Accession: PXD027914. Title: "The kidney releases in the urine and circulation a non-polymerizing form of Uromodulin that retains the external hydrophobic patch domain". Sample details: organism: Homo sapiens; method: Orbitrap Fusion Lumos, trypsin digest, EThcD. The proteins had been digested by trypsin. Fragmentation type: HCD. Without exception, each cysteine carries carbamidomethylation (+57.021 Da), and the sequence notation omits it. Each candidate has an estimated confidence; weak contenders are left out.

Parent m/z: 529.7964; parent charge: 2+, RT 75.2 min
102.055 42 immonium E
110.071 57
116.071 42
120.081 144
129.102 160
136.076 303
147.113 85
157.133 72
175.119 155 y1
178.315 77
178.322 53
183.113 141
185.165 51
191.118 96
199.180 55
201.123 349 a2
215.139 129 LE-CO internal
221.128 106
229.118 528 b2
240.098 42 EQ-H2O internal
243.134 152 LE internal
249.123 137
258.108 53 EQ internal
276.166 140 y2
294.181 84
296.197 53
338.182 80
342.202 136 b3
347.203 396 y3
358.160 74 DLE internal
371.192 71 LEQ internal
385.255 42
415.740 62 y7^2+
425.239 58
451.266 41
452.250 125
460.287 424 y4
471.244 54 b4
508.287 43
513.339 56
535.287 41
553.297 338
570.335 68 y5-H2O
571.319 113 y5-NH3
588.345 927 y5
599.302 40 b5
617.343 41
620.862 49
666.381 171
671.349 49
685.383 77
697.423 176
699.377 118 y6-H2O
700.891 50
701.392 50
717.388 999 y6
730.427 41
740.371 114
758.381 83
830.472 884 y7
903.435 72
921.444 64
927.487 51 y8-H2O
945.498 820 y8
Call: LDLEQLATR
Estimated confidence: 99%
Modified residues: none | Molecular formula: C45H79N13O16 | Theoretical neutral mass: 1057.5768 Da | Matched intensity: 66% | Bond coverage: 8 of 8 | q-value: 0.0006 | Neutral mass: 1057.578 Da | Residues the ladder does not order: none
Looks chimeric with: ISHLGYSYITGTFK (3+), giving y1 147.113, y2 294.181, b3 338.182, b4 451.266, y4 452.250, b5 508.287, y5 553.297, y6 666.381, b6 671.349, b7 758.381, b8 921.444